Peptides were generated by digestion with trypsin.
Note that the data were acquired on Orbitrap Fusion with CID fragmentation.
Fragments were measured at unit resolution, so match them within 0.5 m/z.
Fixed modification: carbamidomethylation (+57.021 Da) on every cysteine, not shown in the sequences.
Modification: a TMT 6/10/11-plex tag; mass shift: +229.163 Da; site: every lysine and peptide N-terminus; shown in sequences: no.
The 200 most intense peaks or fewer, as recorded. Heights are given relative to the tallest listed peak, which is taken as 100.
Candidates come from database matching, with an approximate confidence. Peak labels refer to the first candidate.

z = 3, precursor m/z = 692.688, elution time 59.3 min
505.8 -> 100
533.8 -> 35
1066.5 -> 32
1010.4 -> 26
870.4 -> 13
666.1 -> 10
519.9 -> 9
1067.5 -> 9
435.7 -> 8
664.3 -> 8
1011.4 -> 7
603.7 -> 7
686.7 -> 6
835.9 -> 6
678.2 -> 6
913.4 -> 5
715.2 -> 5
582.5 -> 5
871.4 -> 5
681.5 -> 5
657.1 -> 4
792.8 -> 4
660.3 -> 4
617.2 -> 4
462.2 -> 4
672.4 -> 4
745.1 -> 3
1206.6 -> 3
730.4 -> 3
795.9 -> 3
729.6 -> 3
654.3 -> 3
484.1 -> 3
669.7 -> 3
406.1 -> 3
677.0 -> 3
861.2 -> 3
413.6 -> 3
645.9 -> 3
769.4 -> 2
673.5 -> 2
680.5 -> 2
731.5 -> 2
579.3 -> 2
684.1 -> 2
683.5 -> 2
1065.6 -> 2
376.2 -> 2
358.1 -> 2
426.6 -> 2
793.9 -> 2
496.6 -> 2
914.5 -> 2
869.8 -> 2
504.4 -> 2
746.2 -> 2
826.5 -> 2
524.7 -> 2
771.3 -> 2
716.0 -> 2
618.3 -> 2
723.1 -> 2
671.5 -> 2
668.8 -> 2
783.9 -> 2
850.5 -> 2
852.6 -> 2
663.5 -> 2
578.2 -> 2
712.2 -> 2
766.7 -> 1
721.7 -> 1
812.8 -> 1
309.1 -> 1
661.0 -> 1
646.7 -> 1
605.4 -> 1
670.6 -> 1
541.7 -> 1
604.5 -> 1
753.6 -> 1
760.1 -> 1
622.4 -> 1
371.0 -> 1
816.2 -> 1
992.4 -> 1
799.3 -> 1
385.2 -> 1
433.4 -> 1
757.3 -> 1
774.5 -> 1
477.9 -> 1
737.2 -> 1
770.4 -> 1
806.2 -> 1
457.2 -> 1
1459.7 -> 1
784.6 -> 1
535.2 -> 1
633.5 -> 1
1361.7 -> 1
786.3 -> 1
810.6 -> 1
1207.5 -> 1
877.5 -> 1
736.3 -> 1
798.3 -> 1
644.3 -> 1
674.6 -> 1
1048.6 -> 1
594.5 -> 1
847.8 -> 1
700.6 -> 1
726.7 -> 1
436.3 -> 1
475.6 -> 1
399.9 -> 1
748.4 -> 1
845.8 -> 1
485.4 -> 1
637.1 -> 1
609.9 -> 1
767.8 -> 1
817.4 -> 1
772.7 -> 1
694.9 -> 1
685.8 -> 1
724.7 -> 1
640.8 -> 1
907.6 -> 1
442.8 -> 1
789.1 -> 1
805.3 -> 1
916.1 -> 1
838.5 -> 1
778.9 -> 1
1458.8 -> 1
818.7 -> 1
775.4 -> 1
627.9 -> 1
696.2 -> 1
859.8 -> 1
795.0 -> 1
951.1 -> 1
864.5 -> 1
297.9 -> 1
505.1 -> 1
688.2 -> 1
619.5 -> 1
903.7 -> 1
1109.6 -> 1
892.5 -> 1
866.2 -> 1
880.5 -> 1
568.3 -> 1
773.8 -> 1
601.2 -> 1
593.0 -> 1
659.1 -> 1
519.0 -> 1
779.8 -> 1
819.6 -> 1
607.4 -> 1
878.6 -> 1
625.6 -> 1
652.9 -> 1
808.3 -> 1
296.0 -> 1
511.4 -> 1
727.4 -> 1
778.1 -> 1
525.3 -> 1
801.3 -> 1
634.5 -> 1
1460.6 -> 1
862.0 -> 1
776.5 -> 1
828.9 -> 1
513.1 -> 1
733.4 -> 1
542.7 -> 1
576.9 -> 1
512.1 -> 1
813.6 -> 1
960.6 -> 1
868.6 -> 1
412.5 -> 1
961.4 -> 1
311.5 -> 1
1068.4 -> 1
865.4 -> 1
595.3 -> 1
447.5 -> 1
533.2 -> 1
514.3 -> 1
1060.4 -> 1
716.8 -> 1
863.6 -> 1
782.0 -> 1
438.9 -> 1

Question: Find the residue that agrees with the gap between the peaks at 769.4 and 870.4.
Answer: The separation is 101.0, consistent with threonine (T) at residue mass 101.0.

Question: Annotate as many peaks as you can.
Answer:
ion	m/z
y3 +ACR	406.1
y6 +PPD	715.2
y6++	358.1
y8 +PT	913.4
y9 +P	1010.4
y9++	505.8
y11 +PV	1206.6
y11++	603.7
y12++ +T	654.3
b5	769.4
b6 +T	870.4
b6++	435.7
b8 +PV	1066.5
b8++	533.8
b9++ +P	582.5
b11++ +PT	681.5
b14++ +PPD	835.9
b5 13C	770.4
y8 13C	914.5
y9 13C	1011.4
b8 13C	1067.5
y11 13C	1207.5

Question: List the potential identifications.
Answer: PGTHFTPVPPTPPDACR
Estimated probability: 99%